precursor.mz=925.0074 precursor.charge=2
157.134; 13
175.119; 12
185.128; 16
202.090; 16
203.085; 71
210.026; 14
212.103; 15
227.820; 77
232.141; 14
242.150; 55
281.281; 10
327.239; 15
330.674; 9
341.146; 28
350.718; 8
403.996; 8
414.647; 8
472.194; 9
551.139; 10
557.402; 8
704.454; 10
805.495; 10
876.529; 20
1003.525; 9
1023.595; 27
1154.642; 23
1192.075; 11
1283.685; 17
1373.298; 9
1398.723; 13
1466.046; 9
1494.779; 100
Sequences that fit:
#1 ALGIPNEMFATLFVIGR, probability 0.99
Modifications: none
Elemental formula: C86H137N21O22S
Monoisotopic mass: 1847.9968 Da
Precursor error: +1.9 ppm
Matched intensity: 52%
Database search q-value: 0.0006
Measured neutral mass: 1848.000 Da
Residues the ladder does not order: A1-L2, P5-N6, T11-I15
Identified fragments: 175.119 y1+ | 232.141 y2+ | 805.495 y7+ | 876.529 y8+ | 1023.595 y9+ | 1154.642 y10+ | 1283.685 y11+ | 1494.779 y13+ | 185.128 b2+ | 242.150 b3+ | 157.134 a2+ | 212.103 internal PN | 341.146 internal PNE

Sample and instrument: Digestion was done with trypsin. Instrument = Orbitrap Exploris 240.